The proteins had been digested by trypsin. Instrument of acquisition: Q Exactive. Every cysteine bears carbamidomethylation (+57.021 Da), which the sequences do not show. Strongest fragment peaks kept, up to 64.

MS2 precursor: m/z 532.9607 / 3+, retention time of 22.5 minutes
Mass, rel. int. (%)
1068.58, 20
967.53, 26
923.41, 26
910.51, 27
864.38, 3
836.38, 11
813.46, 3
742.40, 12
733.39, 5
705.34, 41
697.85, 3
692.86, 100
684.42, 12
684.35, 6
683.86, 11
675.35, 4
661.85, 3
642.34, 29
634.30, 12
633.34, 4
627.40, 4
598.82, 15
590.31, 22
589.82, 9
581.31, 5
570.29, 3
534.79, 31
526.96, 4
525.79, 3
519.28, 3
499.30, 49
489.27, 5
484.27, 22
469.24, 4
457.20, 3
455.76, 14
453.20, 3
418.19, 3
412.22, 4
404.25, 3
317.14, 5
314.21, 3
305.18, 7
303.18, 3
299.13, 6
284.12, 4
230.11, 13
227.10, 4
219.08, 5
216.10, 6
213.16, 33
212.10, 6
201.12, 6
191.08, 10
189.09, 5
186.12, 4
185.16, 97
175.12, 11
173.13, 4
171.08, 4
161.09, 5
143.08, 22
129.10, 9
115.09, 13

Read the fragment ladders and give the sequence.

The precursor at m/z 532.9607 with charge 3+ has a neutral mass of 1595.860 Da.

The y series goes from the C-terminus, and its starting value is water plus a proton (19.018):
y1 175.12: +156.10 = R
y2 303.18: +128.06 = Q
y4 499.30: +196.12 = a gap that could be P + V
y5 627.40: +128.10 = K
y6 684.42: +57.02 = G
y7 813.46: +129.04 = E
y8 910.51: +97.05 = P
y9 967.53: +57.02 = G
y10 1068.58: +101.05 = T
From the final y ion to the whole peptide (MH+): 528.29 = a gap, left open

b-ion series, N-terminus onward, starting at 1.007 (a proton):
b2 213.16: +212.15 = a gap that could be L/I + V
b3 314.21: +101.05 = T

Given the precursor mass, the b ion at 314.21 and the y ion at 1068.58 break bonds that are 215.08 apart: a gap that could be N + T, or Q + S

So far the sequence reads (212.15 Da)T(215.08 Da)TGPEGK(196.12 Da)QR, with masses in place of the unread parts.

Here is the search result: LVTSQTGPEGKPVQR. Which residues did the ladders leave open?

Gap 212.15 -> LV (212.152)
Gap 215.08 -> SQ (215.091)
Gap 196.12 -> PV (196.121)
Whole peptide: calculated 1595.863 Da, measured 1595.860.

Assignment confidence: high
Peak annotations:
* 175.12 = y1
* 303.18 = y2
* 499.30 = y4
* 627.40 = y5
* 684.42 = y6
* 813.46 = y7
* 910.51 = y8
* 455.76 = y8^2
* 967.53 = y9
* 484.27 = y9^2
* 1068.58 = y10
* 534.79 = y10^2
* 598.82 = y11^2
* 642.34 = y12^2
* 692.86 = y13^2
* 742.40 = y14^2
* 213.16 = b2
* 314.21 = b3
* 525.79 = y10-H2O^2
* 590.31 = y11-NH3^2
* 633.34 = y12-H2O^2
* 683.86 = y13-H2O^2
* 684.35 = y13-NH3^2
* 733.39 = y14-H2O^2
* 185.16 = a2
* 526.96 = p-H2O^3
* 161.09 = internal TS-CO
* 171.08 = internal TS-H2O
* 173.13 = internal VT-CO
* 186.12 = internal GK
* 189.09 = internal TS
* 201.12 = internal VT
* 212.10 = internal QT-H2O
* 216.10 = internal SQ
* 227.10 = internal PE
* 230.11 = internal QT
* 284.12 = internal GPE
* 299.13 = internal TSQ-H2O
* 317.14 = internal TSQ
* 412.22 = internal PEGK
* 418.19 = internal TSQT